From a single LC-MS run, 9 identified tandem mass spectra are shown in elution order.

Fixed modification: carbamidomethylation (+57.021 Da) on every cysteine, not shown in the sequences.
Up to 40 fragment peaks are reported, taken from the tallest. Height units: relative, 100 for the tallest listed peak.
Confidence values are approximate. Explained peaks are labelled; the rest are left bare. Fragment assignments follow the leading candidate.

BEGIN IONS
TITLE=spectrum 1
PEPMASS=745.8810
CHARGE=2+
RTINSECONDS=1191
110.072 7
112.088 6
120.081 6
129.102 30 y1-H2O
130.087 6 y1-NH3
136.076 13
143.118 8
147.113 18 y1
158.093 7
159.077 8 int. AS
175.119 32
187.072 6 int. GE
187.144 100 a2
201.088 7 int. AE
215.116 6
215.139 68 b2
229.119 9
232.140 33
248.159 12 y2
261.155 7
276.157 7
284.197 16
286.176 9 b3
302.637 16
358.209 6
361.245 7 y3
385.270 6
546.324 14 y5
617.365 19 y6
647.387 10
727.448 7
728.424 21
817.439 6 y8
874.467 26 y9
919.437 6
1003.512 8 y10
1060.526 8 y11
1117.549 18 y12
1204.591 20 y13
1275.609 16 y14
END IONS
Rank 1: TLASGGEGAEAGQITK as its M+1 isotope
Certainty: very strong
Next best: none
PTMs: none
Bond coverage: 12 of 15
Species: Echinococcus multilocularis
Observed mass: 1489.747 Da (M+1 peak)

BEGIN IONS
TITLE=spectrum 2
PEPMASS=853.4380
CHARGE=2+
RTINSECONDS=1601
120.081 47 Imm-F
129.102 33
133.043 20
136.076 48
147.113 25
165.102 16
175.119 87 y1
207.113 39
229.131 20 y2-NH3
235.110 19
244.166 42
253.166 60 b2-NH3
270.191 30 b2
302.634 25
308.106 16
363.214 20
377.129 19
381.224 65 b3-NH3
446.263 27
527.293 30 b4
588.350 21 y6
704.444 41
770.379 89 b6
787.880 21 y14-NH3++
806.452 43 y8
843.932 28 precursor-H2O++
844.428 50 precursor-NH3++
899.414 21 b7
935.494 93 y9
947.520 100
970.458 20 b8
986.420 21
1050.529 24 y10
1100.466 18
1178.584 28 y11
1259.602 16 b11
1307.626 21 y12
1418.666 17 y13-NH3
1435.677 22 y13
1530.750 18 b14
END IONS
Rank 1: LRQEQDEAFAASLAR as its M+1 isotope
Certainty: very strong
Next best: none
PTMs: none
Bond coverage: 10 of 14
Species: Echinococcus multilocularis
Observed mass: 1704.861 Da (M+1 peak)

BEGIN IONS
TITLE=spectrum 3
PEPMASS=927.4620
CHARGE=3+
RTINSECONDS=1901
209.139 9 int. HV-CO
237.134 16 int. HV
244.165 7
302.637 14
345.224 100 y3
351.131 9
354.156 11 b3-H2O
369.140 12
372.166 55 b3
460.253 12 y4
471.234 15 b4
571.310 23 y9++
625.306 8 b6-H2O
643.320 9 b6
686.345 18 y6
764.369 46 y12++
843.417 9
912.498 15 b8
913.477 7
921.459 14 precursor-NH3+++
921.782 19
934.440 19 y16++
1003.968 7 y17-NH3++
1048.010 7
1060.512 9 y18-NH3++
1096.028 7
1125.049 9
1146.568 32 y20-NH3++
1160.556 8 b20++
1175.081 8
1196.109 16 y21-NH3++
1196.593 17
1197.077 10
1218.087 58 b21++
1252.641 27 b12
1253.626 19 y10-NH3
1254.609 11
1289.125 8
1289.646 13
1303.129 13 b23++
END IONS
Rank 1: AYHVTAIRPGGEPCEWLRPEDAVR as its M+1 isotope
Certainty: strong
Next best: none
PTMs: only the fixed ones
Bond coverage: 10 of 23
Species: Echinococcus multilocularis
Observed mass: 2779.364 Da (M+1 peak)

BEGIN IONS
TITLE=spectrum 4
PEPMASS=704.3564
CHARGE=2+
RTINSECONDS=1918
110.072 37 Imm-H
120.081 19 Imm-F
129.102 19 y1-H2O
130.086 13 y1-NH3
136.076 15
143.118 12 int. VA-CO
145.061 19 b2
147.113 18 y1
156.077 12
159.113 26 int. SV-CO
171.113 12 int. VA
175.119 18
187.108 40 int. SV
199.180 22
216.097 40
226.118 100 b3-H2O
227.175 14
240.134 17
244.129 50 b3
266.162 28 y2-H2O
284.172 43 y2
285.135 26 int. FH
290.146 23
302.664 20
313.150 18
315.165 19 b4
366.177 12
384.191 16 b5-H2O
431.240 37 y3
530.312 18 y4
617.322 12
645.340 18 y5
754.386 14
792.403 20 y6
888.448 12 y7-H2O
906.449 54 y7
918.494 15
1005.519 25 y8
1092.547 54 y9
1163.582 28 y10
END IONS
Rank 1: GSVASVNFDVFHK as its M+1 isotope
Certainty: very strong
Next best: none
PTMs: none
Bond coverage: 11 of 12
Observed mass: 1406.698 Da (M+1 peak)

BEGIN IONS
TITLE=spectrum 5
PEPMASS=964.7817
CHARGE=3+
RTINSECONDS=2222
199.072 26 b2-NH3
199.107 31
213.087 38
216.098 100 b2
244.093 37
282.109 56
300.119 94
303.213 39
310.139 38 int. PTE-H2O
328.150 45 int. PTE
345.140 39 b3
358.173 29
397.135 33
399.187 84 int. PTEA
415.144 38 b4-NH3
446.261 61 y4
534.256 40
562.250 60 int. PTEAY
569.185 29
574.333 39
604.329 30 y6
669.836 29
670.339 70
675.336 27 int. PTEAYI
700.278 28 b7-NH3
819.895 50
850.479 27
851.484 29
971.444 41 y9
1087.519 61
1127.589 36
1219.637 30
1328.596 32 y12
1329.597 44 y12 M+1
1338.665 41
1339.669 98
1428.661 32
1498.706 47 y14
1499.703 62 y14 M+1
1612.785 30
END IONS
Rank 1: TNESDGIPTEAYIAVEEVHDDGTPTTK as its M+3 isotope
Certainty: strong
Next best: none
PTMs: none
Bond coverage: 7 of 26
Species: Echinococcus multilocularis
Observed mass: 2891.323 Da (M+3 peak)

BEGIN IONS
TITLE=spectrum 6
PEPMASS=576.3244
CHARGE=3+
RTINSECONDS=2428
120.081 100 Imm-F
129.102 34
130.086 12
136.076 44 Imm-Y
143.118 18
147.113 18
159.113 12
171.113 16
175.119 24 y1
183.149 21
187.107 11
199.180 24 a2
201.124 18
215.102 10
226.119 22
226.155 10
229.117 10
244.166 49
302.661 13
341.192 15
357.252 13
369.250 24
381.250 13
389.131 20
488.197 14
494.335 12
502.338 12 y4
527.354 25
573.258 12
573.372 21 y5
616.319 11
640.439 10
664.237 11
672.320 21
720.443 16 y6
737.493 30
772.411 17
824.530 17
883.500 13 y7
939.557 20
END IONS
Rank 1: ILTSTTPQYFALITR as its M+2 isotope
Certainty: strong
Next best: none
PTMs: none
Bond coverage: 5 of 14
Species: Echinococcus multilocularis
Observed mass: 1725.951 Da (M+2 peak)

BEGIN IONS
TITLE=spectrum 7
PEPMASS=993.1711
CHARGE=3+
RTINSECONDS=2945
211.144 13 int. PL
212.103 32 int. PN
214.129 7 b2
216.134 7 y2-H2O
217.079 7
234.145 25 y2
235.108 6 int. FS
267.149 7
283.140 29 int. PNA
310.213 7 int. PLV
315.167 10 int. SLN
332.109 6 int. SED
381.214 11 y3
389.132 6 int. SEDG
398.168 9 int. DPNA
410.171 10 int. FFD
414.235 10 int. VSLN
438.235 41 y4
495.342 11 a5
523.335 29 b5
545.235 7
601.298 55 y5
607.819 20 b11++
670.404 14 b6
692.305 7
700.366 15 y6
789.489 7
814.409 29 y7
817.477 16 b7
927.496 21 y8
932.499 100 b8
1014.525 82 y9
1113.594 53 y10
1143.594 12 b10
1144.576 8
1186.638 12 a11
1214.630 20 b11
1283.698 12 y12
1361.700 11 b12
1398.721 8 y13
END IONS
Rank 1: GRPLVFFDPNAFSEDGLVSLNVYGFSK as its M+2 isotope
Certainty: very strong
Next best: none
PTMs: none
Bond coverage: 19 of 26
Species: Echinococcus multilocularis
Observed mass: 2976.491 Da (M+2 peak)

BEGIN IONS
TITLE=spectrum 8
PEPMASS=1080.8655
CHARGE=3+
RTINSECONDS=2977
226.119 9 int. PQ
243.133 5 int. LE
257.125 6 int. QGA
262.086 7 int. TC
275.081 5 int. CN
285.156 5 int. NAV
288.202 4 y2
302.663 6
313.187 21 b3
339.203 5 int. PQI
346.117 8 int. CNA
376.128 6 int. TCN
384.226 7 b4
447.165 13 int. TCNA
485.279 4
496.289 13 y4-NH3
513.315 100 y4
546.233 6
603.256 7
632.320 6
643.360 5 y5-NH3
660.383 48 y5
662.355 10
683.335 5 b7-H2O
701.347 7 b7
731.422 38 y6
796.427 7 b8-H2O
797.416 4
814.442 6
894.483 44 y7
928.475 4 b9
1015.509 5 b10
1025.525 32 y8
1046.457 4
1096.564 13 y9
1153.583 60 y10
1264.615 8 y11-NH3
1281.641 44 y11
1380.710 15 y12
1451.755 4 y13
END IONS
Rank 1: AQLATDTLNSLEGVTCNAVQGAMYAFPQIR as its M+1 isotope
Certainty: strong
Next best: none
PTMs: only the fixed ones
Bond coverage: 16 of 29
Species: Echinococcus multilocularis
Observed mass: 3239.575 Da (M+1 peak)

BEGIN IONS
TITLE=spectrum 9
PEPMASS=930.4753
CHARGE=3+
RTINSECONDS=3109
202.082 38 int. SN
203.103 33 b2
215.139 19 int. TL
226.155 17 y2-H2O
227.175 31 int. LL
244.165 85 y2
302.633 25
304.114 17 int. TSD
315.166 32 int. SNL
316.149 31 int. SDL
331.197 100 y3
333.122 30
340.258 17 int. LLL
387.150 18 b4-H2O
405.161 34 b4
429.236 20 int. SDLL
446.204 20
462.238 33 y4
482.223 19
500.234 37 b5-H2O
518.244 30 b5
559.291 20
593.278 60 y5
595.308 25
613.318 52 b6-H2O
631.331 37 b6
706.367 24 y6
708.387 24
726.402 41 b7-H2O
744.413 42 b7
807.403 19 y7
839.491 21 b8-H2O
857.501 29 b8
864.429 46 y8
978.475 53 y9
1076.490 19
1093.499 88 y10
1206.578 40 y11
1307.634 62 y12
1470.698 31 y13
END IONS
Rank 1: TTSDLLLLM(ox)SNLYTLDNGTIMMSPK as its M+1 isotope
Certainty: strong
Next best: none
PTMs: oxidation on M9
Bond coverage: 18 of 24
Species: Echinococcus multilocularis
Observed mass: 2788.404 Da (M+1 peak)

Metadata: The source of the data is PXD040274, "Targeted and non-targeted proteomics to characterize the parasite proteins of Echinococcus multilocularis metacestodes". Sample source (organism): Echinococcus multilocularis. Recorded for this sample: material: metacestode vesicle tissue; method: nanoLC C18, Q Exactive, data-dependent label-free. Digest: trypsin. Fragmentation mode: HCD.